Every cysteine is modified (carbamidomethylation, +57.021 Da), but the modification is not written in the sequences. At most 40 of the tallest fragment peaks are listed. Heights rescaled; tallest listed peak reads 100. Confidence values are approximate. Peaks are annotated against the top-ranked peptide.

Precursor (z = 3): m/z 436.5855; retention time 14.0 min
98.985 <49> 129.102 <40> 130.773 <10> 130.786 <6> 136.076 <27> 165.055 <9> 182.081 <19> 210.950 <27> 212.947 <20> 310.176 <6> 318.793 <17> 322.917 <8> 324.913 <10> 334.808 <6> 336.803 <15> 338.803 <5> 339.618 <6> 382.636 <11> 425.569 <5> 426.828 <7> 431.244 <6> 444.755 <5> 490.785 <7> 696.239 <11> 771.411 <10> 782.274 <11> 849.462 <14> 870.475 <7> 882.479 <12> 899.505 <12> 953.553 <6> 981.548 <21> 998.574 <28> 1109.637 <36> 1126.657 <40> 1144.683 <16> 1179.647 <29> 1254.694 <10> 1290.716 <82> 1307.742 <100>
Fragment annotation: 182.081 y1 +Y, 310.176 y2 +K, 1179.647 y9, 129.102 b2^2 +KK, 771.411 b6, 899.505 b7 +K, 998.574 b8 +V, 882.479 b7-17, 981.548 b8-17, 490.785 b8-18^2, 1109.637 b9-17, 1307.742 prec, 136.076 Y immonium
Peptide: KKRENDKVKY
Confidence: firm
Other possibilities: none
Mods: none
Share of listed intensity explained: 45%
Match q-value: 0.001
Protein match: DCC-interacting protein 13-alpha (APPL1, Q9UKG1)
Location: 152-161

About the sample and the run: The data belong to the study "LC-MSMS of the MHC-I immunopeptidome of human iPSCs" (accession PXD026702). Sample organism: Homo sapiens. Note that the peptides were measured with no protease digestion. MS instrument: Q Exactive HF.